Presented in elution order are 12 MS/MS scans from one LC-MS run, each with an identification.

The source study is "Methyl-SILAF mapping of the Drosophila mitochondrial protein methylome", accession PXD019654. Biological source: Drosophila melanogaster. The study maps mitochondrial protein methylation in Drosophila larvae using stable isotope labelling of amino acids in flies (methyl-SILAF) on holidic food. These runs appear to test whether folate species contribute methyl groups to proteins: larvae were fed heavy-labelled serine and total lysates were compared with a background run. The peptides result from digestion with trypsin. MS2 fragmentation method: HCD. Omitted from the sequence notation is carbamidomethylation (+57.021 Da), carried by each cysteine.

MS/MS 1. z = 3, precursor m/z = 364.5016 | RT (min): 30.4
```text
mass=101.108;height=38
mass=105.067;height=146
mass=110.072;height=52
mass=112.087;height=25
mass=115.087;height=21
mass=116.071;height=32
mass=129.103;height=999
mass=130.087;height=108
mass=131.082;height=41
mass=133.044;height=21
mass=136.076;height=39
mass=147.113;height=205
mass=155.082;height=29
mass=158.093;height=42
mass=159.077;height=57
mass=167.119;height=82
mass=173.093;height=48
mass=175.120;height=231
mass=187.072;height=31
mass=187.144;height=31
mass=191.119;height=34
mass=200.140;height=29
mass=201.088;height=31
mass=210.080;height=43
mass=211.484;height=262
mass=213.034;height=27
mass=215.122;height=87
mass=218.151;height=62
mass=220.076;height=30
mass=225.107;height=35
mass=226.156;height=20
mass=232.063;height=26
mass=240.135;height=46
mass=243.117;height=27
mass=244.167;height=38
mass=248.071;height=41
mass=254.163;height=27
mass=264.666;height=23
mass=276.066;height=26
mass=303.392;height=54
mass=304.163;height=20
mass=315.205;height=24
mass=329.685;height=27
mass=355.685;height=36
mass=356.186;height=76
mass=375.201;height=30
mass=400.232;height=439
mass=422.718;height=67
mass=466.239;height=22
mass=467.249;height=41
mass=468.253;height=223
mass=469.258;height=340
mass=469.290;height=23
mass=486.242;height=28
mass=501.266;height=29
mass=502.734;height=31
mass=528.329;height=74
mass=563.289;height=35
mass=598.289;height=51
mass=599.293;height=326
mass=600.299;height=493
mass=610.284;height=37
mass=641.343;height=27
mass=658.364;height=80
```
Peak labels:
129.103 → y1-H2O
147.113 → y1
130.087 → y1-NH3
658.364 → y6
422.718 → y8²⁺
248.071 → b2
244.167 → y2
101.108 → K immonium
502.734 → y9²⁺
220.076 → a2
329.685 → y6²⁺
641.343 → y6-NH3
112.087 → R-NH3 immonium
469.290 → y4-H2O
133.044 → C(cam) immonium
226.156 → y2-H2O
Peptide: SCDAGNRSPK
Assignment confidence: 90%
Backbone bonds with an ion: 5 of 9
Protein: Isovaleryl-CoA dehydrogenase, mitochondrial (Ivd, Q9VSL9)

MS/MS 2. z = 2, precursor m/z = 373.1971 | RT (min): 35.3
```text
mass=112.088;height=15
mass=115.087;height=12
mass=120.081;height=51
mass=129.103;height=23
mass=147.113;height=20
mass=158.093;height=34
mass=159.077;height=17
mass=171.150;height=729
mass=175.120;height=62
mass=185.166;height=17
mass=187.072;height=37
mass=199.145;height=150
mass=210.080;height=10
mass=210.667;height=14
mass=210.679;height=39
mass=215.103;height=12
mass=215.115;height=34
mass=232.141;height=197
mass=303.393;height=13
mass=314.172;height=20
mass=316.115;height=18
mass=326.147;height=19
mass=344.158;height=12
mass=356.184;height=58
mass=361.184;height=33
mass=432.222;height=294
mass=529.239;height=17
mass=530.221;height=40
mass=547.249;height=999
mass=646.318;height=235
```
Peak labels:
547.249 → y5
171.150 → a2
432.222 → y4
646.318 → y6
232.141 → y2
199.145 → b2
175.120 → y1
530.221 → y5-NH3
187.072 → int(DA)
215.115 → y2-NH3
158.093 → y1-NH3
361.184 → y3
314.172 → b3
316.115 → int(DAE)
529.239 → y5-H2O
159.077 → int(DA-CO)
112.088 → R-NH3 immonium
344.158 → y3-NH3
215.103 → int(VD)
Peptide: VVDAEGR
Assignment confidence: 99%
Backbone bonds with an ion: 6 of 6
Protein: Medium-chain acyl-CoA ligase ACSF2, mitochondrial (Acsf2, Q9VMR6)

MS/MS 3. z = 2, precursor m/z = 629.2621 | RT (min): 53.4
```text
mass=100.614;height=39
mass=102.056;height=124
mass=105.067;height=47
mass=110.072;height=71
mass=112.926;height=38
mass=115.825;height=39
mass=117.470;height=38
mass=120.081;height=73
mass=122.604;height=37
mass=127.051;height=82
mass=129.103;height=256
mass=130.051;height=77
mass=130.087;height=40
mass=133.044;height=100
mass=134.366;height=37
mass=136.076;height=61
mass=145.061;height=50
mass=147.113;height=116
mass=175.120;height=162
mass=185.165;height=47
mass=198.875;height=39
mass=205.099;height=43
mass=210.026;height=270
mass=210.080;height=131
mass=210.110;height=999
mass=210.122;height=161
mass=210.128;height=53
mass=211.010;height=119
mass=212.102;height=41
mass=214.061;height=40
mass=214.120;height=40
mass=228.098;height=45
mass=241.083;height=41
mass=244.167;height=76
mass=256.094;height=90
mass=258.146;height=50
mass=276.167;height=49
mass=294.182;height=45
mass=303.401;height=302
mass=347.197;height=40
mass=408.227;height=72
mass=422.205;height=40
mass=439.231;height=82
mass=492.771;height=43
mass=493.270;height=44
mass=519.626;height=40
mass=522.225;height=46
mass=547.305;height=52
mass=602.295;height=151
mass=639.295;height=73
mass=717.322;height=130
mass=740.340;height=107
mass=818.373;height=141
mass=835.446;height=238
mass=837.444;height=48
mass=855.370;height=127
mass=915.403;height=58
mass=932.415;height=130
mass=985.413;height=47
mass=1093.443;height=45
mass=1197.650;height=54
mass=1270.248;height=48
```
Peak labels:
129.103 → y1-H2O
855.370 → y7
102.056 → E immonium
147.113 → y1
740.340 → y6
133.044 → C(cam) immonium
256.094 → b3-H2O
127.051 → b2-H2O
639.295 → y5
120.081 → F immonium
408.227 → y3
145.061 → b2
294.182 → y2
130.087 → y1-NH3
Peptide: GSEEDTCANFK
Assignment confidence: 90%
Backbone bonds with an ion: 7 of 10

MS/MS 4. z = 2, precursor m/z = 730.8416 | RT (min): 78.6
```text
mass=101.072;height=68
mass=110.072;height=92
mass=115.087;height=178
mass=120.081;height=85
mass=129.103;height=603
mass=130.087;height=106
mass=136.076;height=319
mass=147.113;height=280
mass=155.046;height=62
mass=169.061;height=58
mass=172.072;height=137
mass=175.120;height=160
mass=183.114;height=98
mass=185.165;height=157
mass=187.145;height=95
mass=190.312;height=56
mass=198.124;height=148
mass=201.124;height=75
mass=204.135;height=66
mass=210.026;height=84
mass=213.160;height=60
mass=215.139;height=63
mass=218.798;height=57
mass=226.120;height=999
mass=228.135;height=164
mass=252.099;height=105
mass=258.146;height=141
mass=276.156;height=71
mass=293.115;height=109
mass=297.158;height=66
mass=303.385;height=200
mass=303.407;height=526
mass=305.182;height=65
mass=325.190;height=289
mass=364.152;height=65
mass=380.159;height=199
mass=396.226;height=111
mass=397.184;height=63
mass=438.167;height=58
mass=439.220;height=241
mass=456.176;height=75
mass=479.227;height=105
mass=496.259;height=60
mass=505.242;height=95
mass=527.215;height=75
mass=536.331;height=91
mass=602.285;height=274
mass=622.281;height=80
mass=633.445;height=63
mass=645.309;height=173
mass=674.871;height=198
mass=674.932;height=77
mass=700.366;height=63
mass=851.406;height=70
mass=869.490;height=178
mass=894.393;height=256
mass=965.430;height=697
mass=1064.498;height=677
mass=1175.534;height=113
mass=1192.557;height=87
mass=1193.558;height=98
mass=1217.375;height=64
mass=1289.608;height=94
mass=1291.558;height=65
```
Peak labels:
226.120 → int(PQ)
965.430 → y7
1064.498 → y8
129.103 → y1-H2O
136.076 → Y immonium
325.190 → int(PQV)
147.113 → y1
602.285 → y4
894.393 → y6
439.220 → y3
380.159 → b4-NH3
645.309 → y10²⁺
228.135 → int(QV)
198.124 → int(PQ-CO)
258.146 → y2-H2O
172.072 → b2
1175.534 → y9-NH3
396.226 → int(PQVA)
293.115 → int(YE)
130.087 → y1-NH3
479.227 → b5-NH3
252.099 → b3-NH3
1193.558 → y9 isotope
1289.608 → y10
1192.557 → y9
456.176 → int(YEY)
527.215 → int(AYEY)
276.156 → y2
101.072 → Q immonium
364.152 → int(AYE)
397.184 → b4
155.046 → b2-NH3
496.259 → b5
438.167 → int(YEY-H2O)
Peptide: GNPQVAYEYYEK
Assignment confidence: 99%
Backbone bonds with an ion: 9 of 11
Protein: Cytochrome c oxidase assembly factor 7 homolog (Coa7, Q9W5N0)

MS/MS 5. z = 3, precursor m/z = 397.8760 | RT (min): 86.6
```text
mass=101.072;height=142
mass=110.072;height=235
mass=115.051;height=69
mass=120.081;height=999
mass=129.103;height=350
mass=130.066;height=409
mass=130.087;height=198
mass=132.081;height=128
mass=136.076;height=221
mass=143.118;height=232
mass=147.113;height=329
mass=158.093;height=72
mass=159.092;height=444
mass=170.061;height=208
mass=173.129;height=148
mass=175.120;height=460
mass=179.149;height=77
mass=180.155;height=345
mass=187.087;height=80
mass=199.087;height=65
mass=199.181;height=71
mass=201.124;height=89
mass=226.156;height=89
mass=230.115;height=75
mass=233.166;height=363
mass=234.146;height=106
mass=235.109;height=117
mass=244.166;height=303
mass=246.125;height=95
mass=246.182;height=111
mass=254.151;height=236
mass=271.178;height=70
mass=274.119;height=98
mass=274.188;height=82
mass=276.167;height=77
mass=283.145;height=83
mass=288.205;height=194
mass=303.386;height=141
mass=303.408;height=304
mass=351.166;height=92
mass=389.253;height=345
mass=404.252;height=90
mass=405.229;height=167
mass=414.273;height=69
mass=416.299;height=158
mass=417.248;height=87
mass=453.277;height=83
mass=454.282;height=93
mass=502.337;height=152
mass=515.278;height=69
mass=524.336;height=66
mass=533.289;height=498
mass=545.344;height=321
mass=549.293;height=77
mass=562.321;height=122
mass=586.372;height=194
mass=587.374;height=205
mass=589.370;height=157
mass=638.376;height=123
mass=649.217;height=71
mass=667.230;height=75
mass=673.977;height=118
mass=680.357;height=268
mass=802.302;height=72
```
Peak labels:
175.120 → y1
159.092 → W immonium
389.253 → y3
589.370 → y5
502.337 → y4
101.072 → Q immonium
274.119 → b2
246.125 → a2
276.167 → y2
158.093 → y1-NH3
Peptide: SWSNQSILTR
Assignment confidence: 98%
Backbone bonds with an ion: 6 of 9

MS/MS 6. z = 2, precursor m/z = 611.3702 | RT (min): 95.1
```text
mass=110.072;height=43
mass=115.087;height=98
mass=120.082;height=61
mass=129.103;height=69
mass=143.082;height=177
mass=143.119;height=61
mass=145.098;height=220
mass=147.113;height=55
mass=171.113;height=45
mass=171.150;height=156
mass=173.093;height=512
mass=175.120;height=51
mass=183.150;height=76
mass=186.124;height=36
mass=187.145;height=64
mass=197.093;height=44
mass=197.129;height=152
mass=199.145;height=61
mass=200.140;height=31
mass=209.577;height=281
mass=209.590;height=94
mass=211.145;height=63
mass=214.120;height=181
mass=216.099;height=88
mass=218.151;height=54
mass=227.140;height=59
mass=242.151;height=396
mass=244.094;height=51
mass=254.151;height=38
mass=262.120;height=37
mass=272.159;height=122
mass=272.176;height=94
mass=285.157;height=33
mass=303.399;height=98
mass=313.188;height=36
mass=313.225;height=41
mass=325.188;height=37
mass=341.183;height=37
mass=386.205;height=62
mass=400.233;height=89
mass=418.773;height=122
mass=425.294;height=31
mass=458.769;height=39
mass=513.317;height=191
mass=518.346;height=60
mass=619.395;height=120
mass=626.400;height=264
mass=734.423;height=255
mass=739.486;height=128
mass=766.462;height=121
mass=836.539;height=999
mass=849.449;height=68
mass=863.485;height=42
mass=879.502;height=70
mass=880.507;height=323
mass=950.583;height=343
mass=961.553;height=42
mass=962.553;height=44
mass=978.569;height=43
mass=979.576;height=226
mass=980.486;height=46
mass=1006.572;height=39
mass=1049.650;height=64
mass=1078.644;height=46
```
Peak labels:
836.539 → y7
173.093 → b2
242.151 → int(LQ)
626.400 → y5
145.098 → a2
513.317 → y4
214.120 → int(VN)
739.486 → y6
272.159 → b3
418.773 → y7²⁺
272.176 → y2
400.233 → y3
183.150 → int(PI-CO)
1049.650 → y9
211.145 → int(PI)
386.205 → b4
143.119 → int(AV-CO)
175.120 → y1
171.113 → int(AV)
254.151 → b3-H2O
325.188 → int(NPI)
186.124 → int(VN-CO)
285.157 → int(AVN)
Peptide: TAVNPILLQPR
Assignment confidence: 99%
Backbone bonds with an ion: 9 of 10
Protein: Probable cytochrome P450 12e1, mitochondrial (Cyp12e1, Q9VGZ0)

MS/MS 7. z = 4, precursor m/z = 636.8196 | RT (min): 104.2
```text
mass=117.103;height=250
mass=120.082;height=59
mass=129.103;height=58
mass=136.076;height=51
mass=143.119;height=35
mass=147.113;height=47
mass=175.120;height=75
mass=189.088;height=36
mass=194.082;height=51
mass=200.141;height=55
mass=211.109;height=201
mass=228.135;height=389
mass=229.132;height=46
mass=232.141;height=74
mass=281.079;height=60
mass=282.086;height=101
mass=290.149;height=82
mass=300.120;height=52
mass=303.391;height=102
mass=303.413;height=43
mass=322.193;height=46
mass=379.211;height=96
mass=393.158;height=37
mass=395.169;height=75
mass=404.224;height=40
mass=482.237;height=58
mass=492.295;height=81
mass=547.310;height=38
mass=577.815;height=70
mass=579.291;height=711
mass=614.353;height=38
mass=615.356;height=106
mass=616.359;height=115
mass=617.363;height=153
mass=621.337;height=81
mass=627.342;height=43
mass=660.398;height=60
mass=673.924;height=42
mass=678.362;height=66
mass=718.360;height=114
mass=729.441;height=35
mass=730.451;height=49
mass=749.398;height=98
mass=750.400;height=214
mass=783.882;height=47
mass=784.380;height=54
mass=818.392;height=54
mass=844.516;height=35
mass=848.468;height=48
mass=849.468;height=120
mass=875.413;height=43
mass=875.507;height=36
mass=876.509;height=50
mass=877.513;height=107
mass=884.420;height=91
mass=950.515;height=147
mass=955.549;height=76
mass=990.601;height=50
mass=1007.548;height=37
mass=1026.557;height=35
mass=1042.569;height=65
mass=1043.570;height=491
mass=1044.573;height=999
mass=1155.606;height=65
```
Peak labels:
579.291 → y5
718.360 → b13²⁺
884.420 → b16²⁺
290.149 → y5²⁺
175.120 → y1
678.362 → y6
120.082 → F immonium
482.237 → y4
818.392 → b15-H2O²⁺
784.380 → b7
136.076 → Y immonium
783.882 → b14²⁺
875.413 → b16-H2O²⁺
143.119 → a2
Peptide: GLSNHFQVSHTINMSNVVPSGYR
Assignment confidence: 90%
Backbone bonds with an ion: 8 of 22
Protein: Mitochondrial import receptor subunit TOM40 homolog 1 (Tom40, Q9U4L6)

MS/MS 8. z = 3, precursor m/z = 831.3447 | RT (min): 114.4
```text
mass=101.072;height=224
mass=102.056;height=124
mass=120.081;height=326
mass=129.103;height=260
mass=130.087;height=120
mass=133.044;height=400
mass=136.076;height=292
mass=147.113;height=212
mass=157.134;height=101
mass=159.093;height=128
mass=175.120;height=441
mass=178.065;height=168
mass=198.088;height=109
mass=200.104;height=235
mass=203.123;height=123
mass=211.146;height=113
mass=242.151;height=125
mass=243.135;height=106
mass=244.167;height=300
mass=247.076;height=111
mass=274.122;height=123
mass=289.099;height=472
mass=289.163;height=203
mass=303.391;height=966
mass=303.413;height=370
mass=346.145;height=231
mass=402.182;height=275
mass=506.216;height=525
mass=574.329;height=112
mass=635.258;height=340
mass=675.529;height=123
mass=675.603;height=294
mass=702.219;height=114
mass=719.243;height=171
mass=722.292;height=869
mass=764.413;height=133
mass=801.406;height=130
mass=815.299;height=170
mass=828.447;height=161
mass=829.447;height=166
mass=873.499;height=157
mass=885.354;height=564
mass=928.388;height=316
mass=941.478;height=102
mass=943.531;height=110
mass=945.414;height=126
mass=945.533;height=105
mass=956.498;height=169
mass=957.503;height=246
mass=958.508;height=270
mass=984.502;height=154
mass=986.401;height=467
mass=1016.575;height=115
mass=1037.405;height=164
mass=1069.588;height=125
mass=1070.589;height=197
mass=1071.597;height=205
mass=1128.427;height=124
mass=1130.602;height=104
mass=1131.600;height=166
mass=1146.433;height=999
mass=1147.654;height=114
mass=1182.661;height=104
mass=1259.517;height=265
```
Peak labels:
1146.433 → y9
722.292 → y6
885.354 → y7
506.216 → y4
986.401 → y8
175.120 → y1
133.044 → C(cam) immonium
635.258 → y5
928.388 → b8-NH3
136.076 → Y immonium
402.182 → int(LCQ)
1259.517 → y10
101.072 → Q immonium
289.163 → y2
719.243 → b6
815.299 → b7-NH3
945.414 → b8
102.056 → E immonium
1128.427 → y9-H2O
702.219 → b6-NH3
Peptide: NSCNNELLCQLCTYSEGCNR
Assignment confidence: 99%
Backbone bonds with an ion: 11 of 19

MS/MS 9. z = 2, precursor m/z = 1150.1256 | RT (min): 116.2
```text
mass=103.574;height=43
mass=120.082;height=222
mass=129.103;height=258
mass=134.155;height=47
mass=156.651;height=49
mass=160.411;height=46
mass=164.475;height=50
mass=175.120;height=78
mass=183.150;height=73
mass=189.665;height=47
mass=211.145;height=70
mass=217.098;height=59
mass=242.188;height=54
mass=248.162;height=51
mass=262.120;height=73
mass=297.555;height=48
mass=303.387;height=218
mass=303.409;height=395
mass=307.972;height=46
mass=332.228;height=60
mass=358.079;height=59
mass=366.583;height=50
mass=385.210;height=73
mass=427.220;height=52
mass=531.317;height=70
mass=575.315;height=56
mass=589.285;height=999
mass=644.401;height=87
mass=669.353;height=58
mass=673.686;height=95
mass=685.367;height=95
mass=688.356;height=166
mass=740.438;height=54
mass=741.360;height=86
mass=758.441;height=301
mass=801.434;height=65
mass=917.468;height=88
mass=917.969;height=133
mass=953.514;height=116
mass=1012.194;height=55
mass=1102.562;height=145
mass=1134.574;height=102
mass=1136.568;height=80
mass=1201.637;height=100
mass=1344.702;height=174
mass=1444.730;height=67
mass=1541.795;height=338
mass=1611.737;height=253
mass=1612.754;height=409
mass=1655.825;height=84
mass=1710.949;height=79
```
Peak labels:
589.285 → y5
1541.795 → y14
758.441 → b7
129.103 → y1-H2O
688.356 → y6
1102.562 → y10
953.514 → b18-NH3²⁺
1201.637 → y11
644.401 → b6
1655.825 → y15
1710.949 → b16
531.317 → b5
1444.730 → y13
801.434 → y7
740.438 → b7-H2O
242.188 → b2
248.162 → y2
Peptide: IKTTSINPGWVATEIVPDETK
Assignment confidence: 90%
Backbone bonds with an ion: 11 of 20

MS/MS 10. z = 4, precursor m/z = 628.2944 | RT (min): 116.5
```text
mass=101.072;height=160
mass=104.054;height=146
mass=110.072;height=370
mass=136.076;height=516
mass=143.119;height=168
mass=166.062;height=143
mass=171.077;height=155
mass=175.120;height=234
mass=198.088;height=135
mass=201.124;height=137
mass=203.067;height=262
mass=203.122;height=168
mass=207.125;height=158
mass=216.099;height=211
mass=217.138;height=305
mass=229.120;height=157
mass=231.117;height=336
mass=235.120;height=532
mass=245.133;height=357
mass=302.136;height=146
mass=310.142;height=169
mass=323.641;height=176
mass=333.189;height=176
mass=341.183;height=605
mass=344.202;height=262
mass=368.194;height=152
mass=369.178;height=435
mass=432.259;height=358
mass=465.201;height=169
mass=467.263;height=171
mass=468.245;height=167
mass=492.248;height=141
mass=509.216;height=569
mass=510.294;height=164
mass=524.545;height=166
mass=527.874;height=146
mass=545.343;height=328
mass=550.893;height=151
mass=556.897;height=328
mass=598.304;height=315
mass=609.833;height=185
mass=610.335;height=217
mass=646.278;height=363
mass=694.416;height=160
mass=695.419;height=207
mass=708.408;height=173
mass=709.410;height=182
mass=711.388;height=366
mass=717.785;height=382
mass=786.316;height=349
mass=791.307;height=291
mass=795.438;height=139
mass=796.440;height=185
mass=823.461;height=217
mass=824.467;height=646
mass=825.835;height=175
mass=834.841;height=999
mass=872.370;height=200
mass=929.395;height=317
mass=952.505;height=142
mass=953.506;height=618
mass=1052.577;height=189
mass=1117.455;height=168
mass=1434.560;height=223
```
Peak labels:
834.841 → y15²⁺
824.467 → b8-H2O
509.216 → y4
235.120 → int(PH)
369.178 → b4-NH3
717.785 → y13²⁺
110.072 → H immonium
711.388 → b7-H2O
646.278 → y5
245.133 → int(ML)
786.316 → y14²⁺
231.117 → int(VM)
556.897 → y15³⁺
929.395 → y8
598.304 → b6-H2O
217.138 → int(ML-CO)
344.202 → int(LVM)
175.120 → y1
1434.560 → y13
216.099 → b2
872.370 → y7
323.641 → y5²⁺
825.835 → y15-H2O²⁺
467.263 → b5-H2O
465.201 → y8²⁺
203.122 → int(VM-CO)
1117.455 → y10
468.245 → b5-NH3
524.545 → y14³⁺
101.072 → a1
207.125 → int(PH-CO)
368.194 → b4-H2O
104.054 → M immonium
198.088 → b2-H2O
Peptide: QSGLVMLLPHGMEGMGPEHSSCR
Assignment confidence: 90%
Backbone bonds with an ion: 10 of 22
Protein: 2-oxoglutarate dehydrogenase, mitochondrial (Ogdh1, A8JNU6)

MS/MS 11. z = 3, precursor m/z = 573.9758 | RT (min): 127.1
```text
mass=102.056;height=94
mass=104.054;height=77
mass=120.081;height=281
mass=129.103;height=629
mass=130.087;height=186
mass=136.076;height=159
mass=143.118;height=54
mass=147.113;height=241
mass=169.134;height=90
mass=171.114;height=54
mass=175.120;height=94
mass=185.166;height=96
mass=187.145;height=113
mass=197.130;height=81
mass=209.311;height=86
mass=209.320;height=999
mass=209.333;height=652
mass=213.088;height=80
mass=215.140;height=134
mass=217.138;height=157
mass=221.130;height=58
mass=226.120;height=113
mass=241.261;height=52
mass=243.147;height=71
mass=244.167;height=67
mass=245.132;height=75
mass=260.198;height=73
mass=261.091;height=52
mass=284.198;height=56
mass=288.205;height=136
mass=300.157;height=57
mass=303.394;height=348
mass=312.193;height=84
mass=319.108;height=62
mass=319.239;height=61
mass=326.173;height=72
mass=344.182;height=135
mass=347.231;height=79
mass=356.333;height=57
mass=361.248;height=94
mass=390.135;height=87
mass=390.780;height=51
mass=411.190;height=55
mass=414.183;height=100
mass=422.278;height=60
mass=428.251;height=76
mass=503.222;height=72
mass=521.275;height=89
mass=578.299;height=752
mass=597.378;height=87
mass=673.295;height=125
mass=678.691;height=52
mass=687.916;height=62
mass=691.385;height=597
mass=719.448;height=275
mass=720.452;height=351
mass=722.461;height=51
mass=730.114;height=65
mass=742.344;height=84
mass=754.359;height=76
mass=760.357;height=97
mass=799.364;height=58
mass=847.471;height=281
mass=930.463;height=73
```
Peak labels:
578.299 → y5
129.103 → y1-H2O
691.385 → y6
847.471 → y8
147.113 → y1
130.087 → y1-NH3
217.138 → a2
760.357 → b7
102.056 → E immonium
361.248 → y3
521.275 → y4
390.135 → int(MEE)
742.344 → b7-H2O
104.054 → M immonium
245.132 → b2
260.198 → y2
930.463 → b9
503.222 → b4
319.108 → int(GCT)
300.157 → int(EIG)
Peptide: IMEEIGSLGVLGCTIK
Assignment confidence: 99%
Backbone bonds with an ion: 11 of 15
Protein: glutaryl-CoA dehydrogenase (ETF) (152078_at, Q9VMC6)

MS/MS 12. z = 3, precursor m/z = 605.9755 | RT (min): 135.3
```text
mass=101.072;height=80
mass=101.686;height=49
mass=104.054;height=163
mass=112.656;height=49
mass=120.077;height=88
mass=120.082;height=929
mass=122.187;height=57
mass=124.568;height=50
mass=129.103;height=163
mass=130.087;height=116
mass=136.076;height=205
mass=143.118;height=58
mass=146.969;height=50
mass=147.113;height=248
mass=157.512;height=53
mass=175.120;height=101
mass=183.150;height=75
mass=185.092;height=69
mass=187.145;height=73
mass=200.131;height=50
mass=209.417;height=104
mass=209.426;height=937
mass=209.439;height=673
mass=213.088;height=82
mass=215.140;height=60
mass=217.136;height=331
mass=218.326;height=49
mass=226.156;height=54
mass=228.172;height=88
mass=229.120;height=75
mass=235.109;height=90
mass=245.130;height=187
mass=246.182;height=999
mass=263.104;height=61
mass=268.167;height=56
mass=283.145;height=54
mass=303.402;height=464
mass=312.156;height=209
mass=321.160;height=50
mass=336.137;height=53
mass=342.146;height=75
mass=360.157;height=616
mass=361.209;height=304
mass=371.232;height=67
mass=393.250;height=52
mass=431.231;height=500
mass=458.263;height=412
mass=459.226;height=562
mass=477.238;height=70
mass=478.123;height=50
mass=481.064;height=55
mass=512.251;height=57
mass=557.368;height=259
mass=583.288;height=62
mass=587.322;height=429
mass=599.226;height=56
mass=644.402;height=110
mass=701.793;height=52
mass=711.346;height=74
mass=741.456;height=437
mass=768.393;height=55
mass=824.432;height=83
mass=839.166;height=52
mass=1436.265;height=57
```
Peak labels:
120.082 → F immonium
360.157 → b3
741.456 → y7
217.136 → a2
557.368 → y5
147.113 → y1
136.076 → Y immonium
245.130 → b2
104.054 → M immonium
129.103 → y1-H2O
130.087 → y1-NH3
644.402 → y6
342.146 → b3-H2O
371.232 → y7²⁺
Peptide: MLDFYSGFNPSPLSIK
Assignment confidence: 90%
Backbone bonds with an ion: 6 of 15
Protein: [Pyruvate dehydrogenase (acetyl-transferring)] kinase, mitochondrial (Pdk, P91622)